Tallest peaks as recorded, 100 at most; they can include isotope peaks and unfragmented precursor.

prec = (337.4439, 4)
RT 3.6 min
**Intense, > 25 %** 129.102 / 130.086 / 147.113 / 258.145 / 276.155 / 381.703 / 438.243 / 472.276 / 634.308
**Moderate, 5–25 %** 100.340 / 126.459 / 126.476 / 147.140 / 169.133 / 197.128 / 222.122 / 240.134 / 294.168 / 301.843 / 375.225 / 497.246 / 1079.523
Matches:
1) KHRPQDLPVEK	0.99
Modifications: none; Calculated monoisotopic mass: 1345.7466 Da; Mass error: -0.1 ppm; Explained intensity: 77%; Cleavages seen: 5 of 10; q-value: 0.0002; Taxon: Sordaria macrospora; Observed mass: 1345.746 Da
Fragment ions:
129.102,y1-H2O
130.086,y1-NH3
147.113,y1
169.133,int(PV-CO)
197.128,int(PV)
258.145,y2-H2O
276.155,y2
294.168,int(HR)
375.225,y3
381.703,b6^2
438.243,b7^2
472.276,y4
497.246,int(RPQD)

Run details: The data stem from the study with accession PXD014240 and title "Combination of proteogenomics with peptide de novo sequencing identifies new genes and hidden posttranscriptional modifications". This one is from Sordaria macrospora. Recorded for this sample: strain: R19027 (wild type); genotype: wild type; genome: PRJNA391581; material: mycelium; time: 7 days; medium: BMM liquid medium; method: trypsin digestion, pH 8. Proteolysis: trypsin.